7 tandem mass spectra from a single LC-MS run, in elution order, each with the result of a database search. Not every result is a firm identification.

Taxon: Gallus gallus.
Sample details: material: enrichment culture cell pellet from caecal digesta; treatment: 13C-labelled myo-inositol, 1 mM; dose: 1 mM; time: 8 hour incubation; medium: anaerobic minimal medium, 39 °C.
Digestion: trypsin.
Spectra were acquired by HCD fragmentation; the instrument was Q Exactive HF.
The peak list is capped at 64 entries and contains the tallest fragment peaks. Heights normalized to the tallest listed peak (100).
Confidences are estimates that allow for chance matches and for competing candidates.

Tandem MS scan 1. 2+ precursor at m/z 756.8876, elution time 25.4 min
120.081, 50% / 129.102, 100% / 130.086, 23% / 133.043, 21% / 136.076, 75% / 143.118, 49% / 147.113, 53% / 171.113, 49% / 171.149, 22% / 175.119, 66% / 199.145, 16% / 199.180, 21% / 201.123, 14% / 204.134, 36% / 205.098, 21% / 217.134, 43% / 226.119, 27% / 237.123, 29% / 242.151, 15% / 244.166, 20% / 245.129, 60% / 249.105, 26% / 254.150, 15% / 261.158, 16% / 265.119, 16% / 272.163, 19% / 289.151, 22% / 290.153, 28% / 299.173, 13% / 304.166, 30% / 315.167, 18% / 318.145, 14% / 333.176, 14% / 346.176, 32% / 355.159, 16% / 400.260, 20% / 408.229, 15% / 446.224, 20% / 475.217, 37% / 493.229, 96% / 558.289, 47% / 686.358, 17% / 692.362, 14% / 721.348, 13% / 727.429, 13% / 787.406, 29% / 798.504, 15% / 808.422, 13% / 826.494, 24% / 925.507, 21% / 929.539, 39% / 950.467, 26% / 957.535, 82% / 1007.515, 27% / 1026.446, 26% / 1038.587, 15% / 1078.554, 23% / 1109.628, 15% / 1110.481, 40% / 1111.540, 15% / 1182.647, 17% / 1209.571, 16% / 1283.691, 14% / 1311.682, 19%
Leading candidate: VATYAAQLEQYQK 99%
Precursor mass error: -0.9 ppm
Bond coverage: 6 of 12
Fragment assignments:
120.081, 50% "none" / 129.102, 100% "y1-H2O" / 130.086, 23% "y1-NH3" / 133.043, 21% "none" / 136.076, 75% "immonium Y" / 143.118, 49% "a2" / 147.113, 53% "y1" / 171.113, 49% "b2" / 171.149, 22% "none" / 175.119, 66% "none" / 199.145, 16% "none" / 199.180, 21% "none" / 201.123, 14% "none" / 204.134, 36% "none" / 205.098, 21% "none" / 217.134, 43% "none" / 226.119, 27% "none" / 237.123, 29% "none" / 242.151, 15% "none" / 244.166, 20% "a3" / 245.129, 60% "none" / 249.105, 26% "none" / 254.150, 15% "b3-H2O" / 261.158, 16% "none" / 265.119, 16% "none" / 272.163, 19% "b3" / 289.151, 22% "none" / 290.153, 28% "none" / 299.173, 13% "none" / 304.166, 30% "none" / 315.167, 18% "none" / 318.145, 14% "none" / 333.176, 14% "none" / 346.176, 32% "none" / 355.159, 16% "none" / 400.260, 20% "none" / 408.229, 15% "none" / 446.224, 20% "none" / 475.217, 37% "none" / 493.229, 96% "none" / 558.289, 47% "none" / 686.358, 17% "none" / 692.362, 14% "none" / 721.348, 13% "none" / 727.429, 13% "none" / 787.406, 29% "none" / 798.504, 15% "none" / 808.422, 13% "y6" / 826.494, 24% "none" / 925.507, 21% "none" / 929.539, 39% "none" / 950.467, 26% "none" / 957.535, 82% "none" / 1007.515, 27% "y8" / 1026.446, 26% "none" / 1038.587, 15% "none" / 1078.554, 23% "y9" / 1109.628, 15% "none" / 1110.481, 40% "none" / 1111.540, 15% "none" / 1182.647, 17% "none" / 1209.571, 16% "none" / 1283.691, 14% "none" / 1311.682, 19% "none"

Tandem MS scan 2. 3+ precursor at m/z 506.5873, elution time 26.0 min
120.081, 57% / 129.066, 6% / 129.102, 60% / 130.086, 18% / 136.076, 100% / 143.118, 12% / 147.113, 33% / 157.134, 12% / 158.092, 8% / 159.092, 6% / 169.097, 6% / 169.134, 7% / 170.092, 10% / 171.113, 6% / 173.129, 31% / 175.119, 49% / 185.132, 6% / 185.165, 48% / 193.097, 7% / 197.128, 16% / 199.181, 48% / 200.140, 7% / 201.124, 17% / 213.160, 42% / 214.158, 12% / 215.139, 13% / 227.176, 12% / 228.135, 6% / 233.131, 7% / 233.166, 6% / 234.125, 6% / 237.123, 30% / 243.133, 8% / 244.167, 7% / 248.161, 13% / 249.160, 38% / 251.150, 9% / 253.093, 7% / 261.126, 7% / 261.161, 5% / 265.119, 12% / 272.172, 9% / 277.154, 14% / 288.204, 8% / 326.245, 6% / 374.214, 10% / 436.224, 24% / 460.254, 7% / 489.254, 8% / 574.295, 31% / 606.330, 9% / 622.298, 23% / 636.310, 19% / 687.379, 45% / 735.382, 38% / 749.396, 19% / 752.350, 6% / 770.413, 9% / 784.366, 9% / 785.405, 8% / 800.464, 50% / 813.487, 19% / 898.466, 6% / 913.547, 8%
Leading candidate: NMLHVTDTGIGMTK 90%
Precursor mass error: +1.5 ppm
Bond coverage: 4 of 13
Fragment assignments:
120.081, 57% "none" / 129.066, 6% "none" / 129.102, 60% "y1-H2O" / 130.086, 18% "y1-NH3" / 136.076, 100% "none" / 143.118, 12% "none" / 147.113, 33% "y1" / 157.134, 12% "none" / 158.092, 8% "none" / 159.092, 6% "none" / 169.097, 6% "none" / 169.134, 7% "none" / 170.092, 10% "none" / 171.113, 6% "none" / 173.129, 31% "none" / 175.119, 49% "none" / 185.132, 6% "none" / 185.165, 48% "none" / 193.097, 7% "none" / 197.128, 16% "none" / 199.181, 48% "none" / 200.140, 7% "none" / 201.124, 17% "none" / 213.160, 42% "none" / 214.158, 12% "none" / 215.139, 13% "none" / 227.176, 12% "none" / 228.135, 6% "none" / 233.131, 7% "none" / 233.166, 6% "none" / 234.125, 6% "none" / 237.123, 30% "none" / 243.133, 8% "none" / 244.167, 7% "none" / 248.161, 13% "y2" / 249.160, 38% "none" / 251.150, 9% "none" / 253.093, 7% "none" / 261.126, 7% "none" / 261.161, 5% "none" / 265.119, 12% "none" / 272.172, 9% "none" / 277.154, 14% "none" / 288.204, 8% "none" / 326.245, 6% "none" / 374.214, 10% "none" / 436.224, 24% "y4" / 460.254, 7% "none" / 489.254, 8% "none" / 574.295, 31% "none" / 606.330, 9% "y6" / 622.298, 23% "none" / 636.310, 19% "none" / 687.379, 45% "none" / 735.382, 38% "none" / 749.396, 19% "none" / 752.350, 6% "none" / 770.413, 9% "none" / 784.366, 9% "none" / 785.405, 8% "none" / 800.464, 50% "none" / 813.487, 19% "none" / 898.466, 6% "none" / 913.547, 8% "none"

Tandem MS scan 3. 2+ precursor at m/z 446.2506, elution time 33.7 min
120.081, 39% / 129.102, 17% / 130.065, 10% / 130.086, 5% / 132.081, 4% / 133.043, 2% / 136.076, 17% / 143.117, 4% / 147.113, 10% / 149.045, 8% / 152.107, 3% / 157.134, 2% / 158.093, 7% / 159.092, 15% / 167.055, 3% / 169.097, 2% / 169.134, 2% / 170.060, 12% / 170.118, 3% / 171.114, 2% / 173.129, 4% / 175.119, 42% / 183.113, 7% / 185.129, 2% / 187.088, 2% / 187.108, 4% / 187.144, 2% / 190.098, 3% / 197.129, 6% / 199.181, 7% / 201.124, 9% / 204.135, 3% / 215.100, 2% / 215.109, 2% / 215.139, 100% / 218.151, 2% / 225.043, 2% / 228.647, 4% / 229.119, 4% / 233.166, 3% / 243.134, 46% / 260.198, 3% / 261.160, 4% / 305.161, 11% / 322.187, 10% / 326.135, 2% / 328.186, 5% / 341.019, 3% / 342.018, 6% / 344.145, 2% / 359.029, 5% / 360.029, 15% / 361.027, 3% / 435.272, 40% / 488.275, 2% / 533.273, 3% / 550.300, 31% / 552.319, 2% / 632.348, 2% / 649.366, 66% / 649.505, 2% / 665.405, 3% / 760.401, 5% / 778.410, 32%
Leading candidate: LEVDLFR 99%
Precursor mass error: +0.5 ppm
Bond coverage: 6 of 6
Fragment assignments:
120.081, 39% "immonium F" / 129.102, 17% "none" / 130.065, 10% "none" / 130.086, 5% "none" / 132.081, 4% "none" / 133.043, 2% "none" / 136.076, 17% "none" / 143.117, 4% "none" / 147.113, 10% "none" / 149.045, 8% "none" / 152.107, 3% "none" / 157.134, 2% "none" / 158.093, 7% "y1-NH3" / 159.092, 15% "none" / 167.055, 3% "none" / 169.097, 2% "none" / 169.134, 2% "none" / 170.060, 12% "none" / 170.118, 3% "none" / 171.114, 2% "none" / 173.129, 4% "none" / 175.119, 42% "y1" / 183.113, 7% "none" / 185.129, 2% "none" / 187.088, 2% "none" / 187.108, 4% "none" / 187.144, 2% "none" / 190.098, 3% "none" / 197.129, 6% "none" / 199.181, 7% "none" / 201.124, 9% "internal EV-CO" / 204.135, 3% "none" / 215.100, 2% "none" / 215.109, 2% "none" / 215.139, 100% "a2" / 218.151, 2% "none" / 225.043, 2% "none" / 228.647, 4% "none" / 229.119, 4% "internal EV" / 233.166, 3% "internal LF-CO" / 243.134, 46% "b2" / 260.198, 3% "none" / 261.160, 4% "internal LF" / 305.161, 11% "y2-NH3" / 322.187, 10% "y2" / 326.135, 2% "internal EVD-H2O" / 328.186, 5% "internal VDL" / 341.019, 3% "none" / 342.018, 6% "none" / 344.145, 2% "internal EVD" / 359.029, 5% "none" / 360.029, 15% "none" / 361.027, 3% "none" / 435.272, 40% "y3" / 488.275, 2% "none" / 533.273, 3% "y4-NH3" / 550.300, 31% "y4" / 552.319, 2% "none" / 632.348, 2% "none" / 649.366, 66% "y5" / 649.505, 2% "none" / 665.405, 3% "none" / 760.401, 5% "y6-H2O" / 778.410, 32% "y6"

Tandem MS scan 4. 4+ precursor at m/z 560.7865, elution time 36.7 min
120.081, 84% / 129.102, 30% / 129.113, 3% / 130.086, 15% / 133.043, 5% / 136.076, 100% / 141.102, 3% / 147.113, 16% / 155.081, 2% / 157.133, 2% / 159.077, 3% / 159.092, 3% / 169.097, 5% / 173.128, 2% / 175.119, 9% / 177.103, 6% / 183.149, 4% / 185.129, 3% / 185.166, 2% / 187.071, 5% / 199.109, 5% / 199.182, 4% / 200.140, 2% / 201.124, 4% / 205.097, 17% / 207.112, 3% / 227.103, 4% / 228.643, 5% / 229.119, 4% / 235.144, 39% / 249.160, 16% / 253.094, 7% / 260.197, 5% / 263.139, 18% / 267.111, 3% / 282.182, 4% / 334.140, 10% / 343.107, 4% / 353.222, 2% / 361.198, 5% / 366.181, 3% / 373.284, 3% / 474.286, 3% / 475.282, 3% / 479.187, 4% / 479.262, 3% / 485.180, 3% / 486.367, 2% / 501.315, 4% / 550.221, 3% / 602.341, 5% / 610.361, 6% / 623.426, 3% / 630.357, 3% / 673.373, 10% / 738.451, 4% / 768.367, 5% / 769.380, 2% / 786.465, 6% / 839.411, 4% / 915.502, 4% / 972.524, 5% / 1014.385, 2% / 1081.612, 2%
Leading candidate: VYIPEHDAYADDIDHLLLK 90%
Precursor mass error: +0.4 ppm
Bond coverage: 7 of 18
Fragment assignments:
120.081, 84% "none" / 129.102, 30% "y1-H2O" / 129.113, 3% "none" / 130.086, 15% "y1-NH3" / 133.043, 5% "none" / 136.076, 100% "immonium Y" / 141.102, 3% "none" / 147.113, 16% "y1" / 155.081, 2% "none" / 157.133, 2% "none" / 159.077, 3% "none" / 159.092, 3% "none" / 169.097, 5% "none" / 173.128, 2% "none" / 175.119, 9% "none" / 177.103, 6% "none" / 183.149, 4% "none" / 185.129, 3% "none" / 185.166, 2% "none" / 187.071, 5% "none" / 199.109, 5% "none" / 199.182, 4% "none" / 200.140, 2% "none" / 201.124, 4% "none" / 205.097, 17% "none" / 207.112, 3% "none" / 227.103, 4% "none" / 228.643, 5% "none" / 229.119, 4% "none" / 235.144, 39% "a2" / 249.160, 16% "none" / 253.094, 7% "none" / 260.197, 5% "y2" / 263.139, 18% "b2" / 267.111, 3% "none" / 282.182, 4% "none" / 334.140, 10% "none" / 343.107, 4% "none" / 353.222, 2% "none" / 361.198, 5% "none" / 366.181, 3% "internal IDH" / 373.284, 3% "y3" / 474.286, 3% "none" / 475.282, 3% "none" / 479.187, 4% "internal PEHD" / 479.262, 3% "internal IDHL" / 485.180, 3% "none" / 486.367, 2% "y4" / 501.315, 4% "none" / 550.221, 3% "none" / 602.341, 5% "none" / 610.361, 6% "none" / 623.426, 3% "y5" / 630.357, 3% "none" / 673.373, 10% "none" / 738.451, 4% "y6" / 768.367, 5% "none" / 769.380, 2% "none" / 786.465, 6% "none" / 839.411, 4% "none" / 915.502, 4% "none" / 972.524, 5% "none" / 1014.385, 2% "none" / 1081.612, 2% "none"

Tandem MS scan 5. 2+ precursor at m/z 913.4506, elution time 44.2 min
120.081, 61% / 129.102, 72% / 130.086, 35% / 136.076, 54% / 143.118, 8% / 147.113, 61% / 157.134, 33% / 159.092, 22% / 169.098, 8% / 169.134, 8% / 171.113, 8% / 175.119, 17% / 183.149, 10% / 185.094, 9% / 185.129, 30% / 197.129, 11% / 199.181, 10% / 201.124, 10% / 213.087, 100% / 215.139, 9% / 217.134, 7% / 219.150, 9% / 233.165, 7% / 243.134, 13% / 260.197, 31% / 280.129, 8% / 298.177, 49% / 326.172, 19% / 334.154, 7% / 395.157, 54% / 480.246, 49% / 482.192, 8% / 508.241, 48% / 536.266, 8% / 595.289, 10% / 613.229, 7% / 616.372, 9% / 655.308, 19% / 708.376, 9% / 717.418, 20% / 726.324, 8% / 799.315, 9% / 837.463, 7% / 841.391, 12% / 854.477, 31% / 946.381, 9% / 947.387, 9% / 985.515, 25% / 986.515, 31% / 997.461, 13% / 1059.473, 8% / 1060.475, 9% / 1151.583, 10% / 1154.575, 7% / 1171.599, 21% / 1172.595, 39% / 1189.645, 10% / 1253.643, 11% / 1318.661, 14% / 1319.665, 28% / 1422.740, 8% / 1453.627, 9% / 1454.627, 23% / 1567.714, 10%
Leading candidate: no peptide assigned

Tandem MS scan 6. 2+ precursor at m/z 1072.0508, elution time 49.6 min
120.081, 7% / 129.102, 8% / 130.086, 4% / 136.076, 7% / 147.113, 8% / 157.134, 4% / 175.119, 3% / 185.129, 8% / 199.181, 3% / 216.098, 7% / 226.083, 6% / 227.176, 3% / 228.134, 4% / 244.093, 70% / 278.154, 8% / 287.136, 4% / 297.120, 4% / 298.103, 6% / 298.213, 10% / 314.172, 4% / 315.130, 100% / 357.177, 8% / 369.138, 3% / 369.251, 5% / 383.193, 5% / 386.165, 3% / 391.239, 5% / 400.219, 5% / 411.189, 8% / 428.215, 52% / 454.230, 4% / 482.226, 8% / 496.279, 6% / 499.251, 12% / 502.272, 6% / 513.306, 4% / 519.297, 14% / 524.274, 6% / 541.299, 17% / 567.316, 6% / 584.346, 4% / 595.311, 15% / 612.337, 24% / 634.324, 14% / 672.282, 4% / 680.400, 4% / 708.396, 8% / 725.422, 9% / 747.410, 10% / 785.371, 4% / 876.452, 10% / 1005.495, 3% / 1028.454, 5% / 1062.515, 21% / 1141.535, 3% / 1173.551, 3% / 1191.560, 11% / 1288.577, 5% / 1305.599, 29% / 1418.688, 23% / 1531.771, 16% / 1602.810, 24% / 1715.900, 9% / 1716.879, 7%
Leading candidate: NEALIALLNEGEELDQLMK 99%
Precursor mass error: -0.4 ppm
Bond coverage: 17 of 18
Fragment assignments:
120.081, 7% "none" / 129.102, 8% "y1-H2O" / 130.086, 4% "y1-NH3" / 136.076, 7% "none" / 147.113, 8% "y1" / 157.134, 4% "internal AL-CO" / 175.119, 3% "none" / 185.129, 8% "internal AL" / 199.181, 3% "internal LI-CO" / 216.098, 7% "a2" / 226.083, 6% "b2-H2O" / 227.176, 3% "internal LI" / 228.134, 4% "internal LN" / 244.093, 70% "b2" / 278.154, 8% "y2" / 287.136, 4% "a3" / 297.120, 4% "b3-H2O" / 298.103, 6% "b3-NH3" / 298.213, 10% "internal ALI" / 314.172, 4% "internal EAL" / 315.130, 100% "b3" / 357.177, 8% "internal LNE" / 369.138, 3% "none" / 369.251, 5% "internal ALIA" / 383.193, 5% "none" / 386.165, 3% "none" / 391.239, 5% "y3" / 400.219, 5% "a4" / 411.189, 8% "b4-NH3" / 428.215, 52% "b4" / 454.230, 4% "none" / 482.226, 8% "none" / 496.279, 6% "none" / 499.251, 12% "none" / 502.272, 6% "y4-NH3" / 513.306, 4% "a5" / 519.297, 14% "y4" / 524.274, 6% "b5-NH3" / 541.299, 17% "b5" / 567.316, 6% "none" / 584.346, 4% "a6" / 595.311, 15% "b6-NH3" / 612.337, 24% "b6" / 634.324, 14% "y5" / 672.282, 4% "none" / 680.400, 4% "none" / 708.396, 8% "b7-NH3" / 725.422, 9% "b7" / 747.410, 10% "y6" / 785.371, 4% "none" / 876.452, 10% "y7" / 1005.495, 3% "y8" / 1028.454, 5% "none" / 1062.515, 21% "y9" / 1141.535, 3% "none" / 1173.551, 3% "y10-H2O" / 1191.560, 11% "y10" / 1288.577, 5% "y11-NH3" / 1305.599, 29% "y11" / 1418.688, 23% "y12" / 1531.771, 16% "y13" / 1602.810, 24% "y14" / 1715.900, 9% "y15" / 1716.879, 7% "none"

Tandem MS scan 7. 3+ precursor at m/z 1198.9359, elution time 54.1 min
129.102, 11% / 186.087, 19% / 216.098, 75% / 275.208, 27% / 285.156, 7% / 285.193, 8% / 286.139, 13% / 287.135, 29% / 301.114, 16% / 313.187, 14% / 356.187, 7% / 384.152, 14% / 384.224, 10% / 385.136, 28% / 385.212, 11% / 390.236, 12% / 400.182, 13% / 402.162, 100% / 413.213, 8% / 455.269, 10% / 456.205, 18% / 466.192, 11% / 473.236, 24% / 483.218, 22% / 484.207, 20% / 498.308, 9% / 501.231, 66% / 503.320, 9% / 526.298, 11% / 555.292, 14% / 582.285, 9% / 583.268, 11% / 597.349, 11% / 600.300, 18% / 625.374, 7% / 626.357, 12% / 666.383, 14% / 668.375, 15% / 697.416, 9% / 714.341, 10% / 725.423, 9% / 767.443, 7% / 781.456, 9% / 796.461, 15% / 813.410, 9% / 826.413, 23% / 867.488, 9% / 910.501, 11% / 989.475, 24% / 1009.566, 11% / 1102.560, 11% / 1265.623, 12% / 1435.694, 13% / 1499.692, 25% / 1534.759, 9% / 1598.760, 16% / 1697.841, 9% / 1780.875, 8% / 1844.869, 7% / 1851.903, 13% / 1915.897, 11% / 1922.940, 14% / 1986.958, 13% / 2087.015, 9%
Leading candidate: TNADVVGGVAAGIAALEVAAM(+15.99)VVSM(+15.99)YLYC(+57.02)YLDKK 99%
Precursor mass error: +1.1 ppm
Bond coverage: 20 of 33
Fragment assignments:
129.102, 11% "y1-H2O" / 186.087, 19% "internal NA" / 216.098, 75% "b2" / 275.208, 27% "y2" / 285.156, 7% "internal GGVA" / 285.193, 8% "none" / 286.139, 13% "internal ADV" / 287.135, 29% "b3" / 301.114, 16% "internal NAD" / 313.187, 14% "internal VVGG" / 356.187, 7% "none" / 384.152, 14% "b4-H2O" / 384.224, 10% "none" / 385.136, 28% "b4-NH3" / 385.212, 11% "internal ADVV" / 390.236, 12% "y3" / 400.182, 13% "internal NADV" / 402.162, 100% "b4" / 413.213, 8% "none" / 455.269, 10% "none" / 456.205, 18% "none" / 466.192, 11% "none" / 473.236, 24% "a5" / 483.218, 22% "b5-H2O" / 484.207, 20% "b5-NH3" / 498.308, 9% "none" / 501.231, 66% "b5" / 503.320, 9% "y4" / 526.298, 11% "none" / 555.292, 14% "none" / 582.285, 9% "b6-H2O" / 583.268, 11% "b6-NH3" / 597.349, 11% "none" / 600.300, 18% "b6" / 625.374, 7% "none" / 626.357, 12% "none" / 666.383, 14% "y5" / 668.375, 15% "none" / 697.416, 9% "none" / 714.341, 10% "b8" / 725.423, 9% "none" / 767.443, 7% "none" / 781.456, 9% "none" / 796.461, 15% "none" / 813.410, 9% "b9" / 826.413, 23% "y6" / 867.488, 9% "none" / 910.501, 11% "none" / 989.475, 24% "y7" / 1009.566, 11% "none" / 1102.560, 11% "y8" / 1265.623, 12% "y9" / 1435.694, 13% "y11-CH4SO" / 1499.692, 25% "y11" / 1534.759, 9% "y12-CH4SO" / 1598.760, 16% "y12" / 1697.841, 9% "y13" / 1780.875, 8% "y14-CH4SO" / 1844.869, 7% "y14" / 1851.903, 13% "y15-CH4SO" / 1915.897, 11% "y15" / 1922.940, 14% "y16-CH4SO" / 1986.958, 13% "none" / 2087.015, 9% "none"